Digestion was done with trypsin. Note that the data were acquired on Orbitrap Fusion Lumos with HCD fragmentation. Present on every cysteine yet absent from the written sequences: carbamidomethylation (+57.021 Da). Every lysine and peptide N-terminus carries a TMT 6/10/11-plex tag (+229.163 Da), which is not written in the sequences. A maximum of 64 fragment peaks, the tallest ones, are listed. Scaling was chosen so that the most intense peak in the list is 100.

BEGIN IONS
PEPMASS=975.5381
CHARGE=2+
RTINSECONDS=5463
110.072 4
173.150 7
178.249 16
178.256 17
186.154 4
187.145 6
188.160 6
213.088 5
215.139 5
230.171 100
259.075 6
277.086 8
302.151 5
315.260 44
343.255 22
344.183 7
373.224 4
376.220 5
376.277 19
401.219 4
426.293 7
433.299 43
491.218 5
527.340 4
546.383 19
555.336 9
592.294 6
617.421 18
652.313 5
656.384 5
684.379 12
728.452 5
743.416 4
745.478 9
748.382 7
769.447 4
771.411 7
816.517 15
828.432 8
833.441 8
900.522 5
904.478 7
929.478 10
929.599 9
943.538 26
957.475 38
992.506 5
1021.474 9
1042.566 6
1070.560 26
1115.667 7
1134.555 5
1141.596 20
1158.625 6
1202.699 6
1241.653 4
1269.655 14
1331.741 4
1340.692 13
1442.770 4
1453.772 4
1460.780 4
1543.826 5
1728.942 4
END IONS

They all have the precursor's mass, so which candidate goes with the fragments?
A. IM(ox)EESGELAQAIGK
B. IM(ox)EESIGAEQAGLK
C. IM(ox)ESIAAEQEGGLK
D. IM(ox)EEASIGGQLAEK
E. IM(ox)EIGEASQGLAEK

A - IM(ox)EESGELAQAIGK. For the b and y ions, the match counts are 15 for A, 10 for B, 5 for C, 6 for D and 4 for E.

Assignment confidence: 0.99
Fragment matches: 230.171 -> intact tag | 315.260 -> a(1) | 343.255 -> b(1) | 376.277 -> y(1) | 426.293 -> b(2)-CH4SO | 433.299 -> y(2) | 546.383 -> y(3) | 555.336 -> b(3)-CH4SO | 617.421 -> y(4) | 684.379 -> b(4)-CH4SO | 728.452 -> y(5)-NH3 | 745.478 -> y(5) | 748.382 -> b(4) | 771.411 -> b(5)-CH4SO | 816.517 -> y(6) | 828.432 -> b(6)-CH4SO | 929.599 -> y(7) | 943.538 -> prec-CH4SO++ | 957.475 -> b(7)-CH4SO | 1021.474 -> b(7) | 1070.560 -> b(8)-CH4SO | 1115.667 -> y(9) | 1134.555 -> b(8) | 1141.596 -> b(9)-CH4SO | 1202.699 -> y(10) | 1269.655 -> b(10)-CH4SO | 1331.741 -> y(11) | 1340.692 -> b(11)-CH4SO | 1442.770 -> y(12)-H2O | 1453.772 -> b(12)-CH4SO | 1460.780 -> y(12) | 1543.826 -> y(13)-CH4SO